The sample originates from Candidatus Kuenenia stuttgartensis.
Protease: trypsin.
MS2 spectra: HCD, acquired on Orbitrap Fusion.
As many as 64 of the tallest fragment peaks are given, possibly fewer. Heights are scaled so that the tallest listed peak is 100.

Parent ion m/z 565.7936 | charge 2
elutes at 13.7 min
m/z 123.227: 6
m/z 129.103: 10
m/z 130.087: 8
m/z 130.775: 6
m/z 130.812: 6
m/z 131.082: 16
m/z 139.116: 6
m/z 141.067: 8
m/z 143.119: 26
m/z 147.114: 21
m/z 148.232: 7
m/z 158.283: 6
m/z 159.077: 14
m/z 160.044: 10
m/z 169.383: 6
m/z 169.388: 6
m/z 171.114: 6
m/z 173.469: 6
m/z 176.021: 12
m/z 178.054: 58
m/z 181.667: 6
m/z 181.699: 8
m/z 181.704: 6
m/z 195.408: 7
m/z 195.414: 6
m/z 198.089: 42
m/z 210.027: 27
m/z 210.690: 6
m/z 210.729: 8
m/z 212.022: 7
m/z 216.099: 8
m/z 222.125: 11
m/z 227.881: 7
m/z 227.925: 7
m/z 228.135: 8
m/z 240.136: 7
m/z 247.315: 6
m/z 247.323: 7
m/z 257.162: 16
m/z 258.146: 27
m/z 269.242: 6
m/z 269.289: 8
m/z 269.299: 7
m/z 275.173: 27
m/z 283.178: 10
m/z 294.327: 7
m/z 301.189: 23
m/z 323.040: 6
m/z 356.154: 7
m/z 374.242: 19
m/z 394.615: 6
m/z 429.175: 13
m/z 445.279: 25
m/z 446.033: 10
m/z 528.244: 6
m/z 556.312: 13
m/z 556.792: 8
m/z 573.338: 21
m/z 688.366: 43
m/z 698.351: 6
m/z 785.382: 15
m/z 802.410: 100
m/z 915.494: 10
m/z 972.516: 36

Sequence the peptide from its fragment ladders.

The neutral mass calculated from the precursor m/z 565.7936 and charge 2+ is 1129.573 Da.

Beginning at water plus a proton (19.018), read the y ions from the C-terminus:
y1 147.114: +128.096 = K
y2 275.173: +128.059 = Q
y3 374.242: +99.069 = V
y4 445.279: +71.037 = A
y5 573.338: +128.059 = Q
y6 688.366: +115.028 = D
y7 802.410: +114.044 = N
y8 915.494: +113.084 = L/I
y9 972.516: +57.022 = G
End of the y ladder to MH+: 158.06 = possibly A + S, or G + T

b ions, from the N-terminus, starting at a proton (1.007):
b2 159.077: +158.070 = possibly A + S, or G + T
b3 216.099: +57.022 = G

What the steps support is [gap 158.070]GLNDQAVQK; they leave the rest open. L = Leu or Ile.

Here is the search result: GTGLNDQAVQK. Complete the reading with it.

- GT: calculated 158.069, observed 158.070
Peptide mass: 1129.573 Da (calculated).

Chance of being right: 99%
Fragment annotation: 802.41 is y7 | 688.37 is y6 | 198.09 is b3-H2O | 972.52 is y9 | 275.17 is y2 | 258.15 is y2-NH3 | 143.12 is internal-GL-CO | 445.28 is y4 | 147.11 is y1 | 573.34 is y5 | 374.24 is y3 | 131.08 is a2 | 257.16 is y2-H2O | 785.38 is y7-NH3 | 159.08 is b2 | 429.18 is internal-NDQA | 556.31 is y5-NH3 | 129.10 is y1-H2O | 915.49 is y8 | 228.14 is internal-LN | 141.07 is b2-H2O | 556.79 is precursor-H2O++ | 130.09 is y1-NH3 | 216.10 is b3 | 171.11 is internal-GL